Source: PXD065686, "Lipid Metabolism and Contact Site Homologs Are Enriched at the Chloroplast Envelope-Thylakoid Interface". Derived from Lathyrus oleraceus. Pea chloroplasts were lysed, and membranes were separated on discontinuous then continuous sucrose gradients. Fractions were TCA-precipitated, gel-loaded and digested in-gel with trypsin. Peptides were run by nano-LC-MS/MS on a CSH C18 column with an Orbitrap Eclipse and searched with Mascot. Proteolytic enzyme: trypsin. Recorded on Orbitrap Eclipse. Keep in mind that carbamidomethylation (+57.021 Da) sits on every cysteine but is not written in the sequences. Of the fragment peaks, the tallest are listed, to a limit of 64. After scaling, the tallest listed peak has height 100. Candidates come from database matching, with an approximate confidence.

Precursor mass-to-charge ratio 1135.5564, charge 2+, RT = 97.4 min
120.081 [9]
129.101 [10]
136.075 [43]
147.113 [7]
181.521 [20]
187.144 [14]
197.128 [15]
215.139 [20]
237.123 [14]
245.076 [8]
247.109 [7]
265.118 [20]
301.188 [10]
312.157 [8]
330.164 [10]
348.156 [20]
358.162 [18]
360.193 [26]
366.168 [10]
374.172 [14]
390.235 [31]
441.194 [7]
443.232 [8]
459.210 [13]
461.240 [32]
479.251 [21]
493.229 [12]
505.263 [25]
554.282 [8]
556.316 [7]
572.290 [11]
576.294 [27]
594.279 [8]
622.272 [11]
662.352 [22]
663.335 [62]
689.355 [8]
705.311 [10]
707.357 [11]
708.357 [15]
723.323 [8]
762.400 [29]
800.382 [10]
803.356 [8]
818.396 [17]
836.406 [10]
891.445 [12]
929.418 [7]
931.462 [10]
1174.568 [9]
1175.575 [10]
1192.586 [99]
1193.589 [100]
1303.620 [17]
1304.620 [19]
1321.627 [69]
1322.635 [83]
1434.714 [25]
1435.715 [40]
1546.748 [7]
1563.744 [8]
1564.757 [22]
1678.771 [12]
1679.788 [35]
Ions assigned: [(147.113, "y1 +K"), (390.235, "y4 +GSV"), (505.263, "y5 +D"), (576.294, "y6 +A"), (663.335, "y7 +S"), (762.400, "y8 +V"), (891.445, "y9 +E"), (1192.586, "y12 +GPF"), (1321.627, "y13 +E"), (1434.714, "y14 +I"), (1563.744, "y15 +E"), (1678.771, "y16 +D"), (215.139, "b2 +LT"), (479.251, "b4 +YT"), (707.357, "b6 +LD"), (836.406, "b7 +E"), (129.101, "y1-H2O"), (1174.568, "y12-H2O"), (1303.620, "y13-H2O"), (197.128, "b2-H2O"), (360.193, "b3-H2O"), (461.240, "b4-H2O"), (689.355, "b6-H2O"), (818.396, "b7-H2O"), (187.144, "a2"), (237.123, "TY-CO internal"), (245.076, "DE internal"), (247.109, "TY-H2O internal"), (265.118, "TY internal"), (312.157, "TLD-H2O internal"), (330.164, "TLD internal"), (348.156, "TYT-H2O internal"), (358.162, "LDE internal"), (366.168, "TYT internal"), (374.172, "PFE internal"), (459.210, "TLDE internal"), (493.229, "YTLD internal"), (120.081, "imm. F"), (136.075, "imm. Y"), (1175.575, "y12-H2O isotope"), (1193.589, "y12 isotope"), (1304.620, "y13-H2O isotope"), (1322.635, "y13 isotope"), (1435.715, "y14 isotope")]
Sequence: LTYTLDEIEGPFEVSADGSVK (99%)
Modifications: none | Share of listed intensity explained: 81% | Precursor neutral mass: 2269.098 Da